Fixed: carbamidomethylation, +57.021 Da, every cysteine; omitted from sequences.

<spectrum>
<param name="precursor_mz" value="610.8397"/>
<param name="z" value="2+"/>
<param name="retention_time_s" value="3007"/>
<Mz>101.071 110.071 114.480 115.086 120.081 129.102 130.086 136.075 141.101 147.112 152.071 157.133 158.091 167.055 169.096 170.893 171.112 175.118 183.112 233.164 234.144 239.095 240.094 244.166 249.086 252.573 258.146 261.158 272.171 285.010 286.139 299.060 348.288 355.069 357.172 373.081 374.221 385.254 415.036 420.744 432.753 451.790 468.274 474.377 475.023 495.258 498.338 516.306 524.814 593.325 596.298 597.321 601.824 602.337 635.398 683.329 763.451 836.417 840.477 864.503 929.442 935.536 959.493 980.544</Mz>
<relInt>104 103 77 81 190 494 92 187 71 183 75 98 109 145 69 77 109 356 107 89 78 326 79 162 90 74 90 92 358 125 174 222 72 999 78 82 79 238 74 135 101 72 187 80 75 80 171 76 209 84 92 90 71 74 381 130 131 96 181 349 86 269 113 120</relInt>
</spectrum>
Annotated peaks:
y1 +R 175.118
y2 +P 272.171
y3 +L 385.254
y4 +I 498.338
y5 +H 635.398
y6 +Q 763.451
y7 +T 864.503
y7 2+ 432.753
y8 +A 935.536
y8 2+ 468.274
y9 2+ +L 524.814
b3 +GDL 286.139
b4 +A 357.172
b8 836.417
y1-NH3 158.091
y9-NH3 2+ 516.306
a3 258.146
Q immonium 101.071
H immonium 110.071
Possible peptides:
#1 GDLATQHILPR	99%
Modified residues: none | Calculated mass: 1219.6673 Da | Share of listed intensity explained: 37% | Cleavages seen: 9 of 10 | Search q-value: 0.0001

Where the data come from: Biological source: Marchantia polymorpha. Experimental condition: run type: fraction series; material: thallus with rhizoids; pooled conditions: Tak-1, Tak-2, Mpfer-1, Mpmri-1; extract: strong cation exchange fractionation; fraction: SCX fraction 8. Proteins were subjected to digestion with trypsin. Instrument: Q Exactive Plus; fragmentation: HCD.